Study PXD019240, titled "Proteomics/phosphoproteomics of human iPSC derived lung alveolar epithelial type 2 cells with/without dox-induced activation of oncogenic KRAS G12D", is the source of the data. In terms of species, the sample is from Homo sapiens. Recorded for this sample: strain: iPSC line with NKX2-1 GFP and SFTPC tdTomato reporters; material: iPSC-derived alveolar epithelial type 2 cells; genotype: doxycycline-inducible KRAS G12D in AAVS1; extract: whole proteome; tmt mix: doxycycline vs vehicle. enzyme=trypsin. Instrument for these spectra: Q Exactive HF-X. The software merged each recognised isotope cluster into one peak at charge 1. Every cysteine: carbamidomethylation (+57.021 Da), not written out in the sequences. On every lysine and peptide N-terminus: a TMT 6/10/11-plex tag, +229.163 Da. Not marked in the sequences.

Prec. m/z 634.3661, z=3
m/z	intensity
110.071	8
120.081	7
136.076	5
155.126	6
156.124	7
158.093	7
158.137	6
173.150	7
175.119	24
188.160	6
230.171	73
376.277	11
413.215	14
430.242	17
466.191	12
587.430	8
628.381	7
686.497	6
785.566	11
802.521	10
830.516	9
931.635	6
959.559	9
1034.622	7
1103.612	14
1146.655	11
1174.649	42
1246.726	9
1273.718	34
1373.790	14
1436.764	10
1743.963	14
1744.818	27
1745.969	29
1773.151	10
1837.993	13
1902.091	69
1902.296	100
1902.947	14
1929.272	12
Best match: KNEESGAVVVPGTR 99%
PTMs: only the fixed ones
Elemental formula: C76[13C]8H143N21[15N]2O26
Mass error: -1.0 ppm
Explained intensity: 39%
Bond coverage: 8 of 13
Source protein: Exonuclease 1 (EXO1, Q9UQ84)
Precursor neutral mass: 1900.076 Da
Peak labels: 158.09 = y1-NH3, 175.12 = y1, 230.17 = cleaved tag, 413.22 = y4-NH3, 430.24 = y4, 587.43 = b1, 628.38 = y6, 802.52 = a3, 830.52 = b3, 959.56 = b4, 1103.61 = b6, 1146.66 = a7, 1174.65 = b7, 1273.72 = b8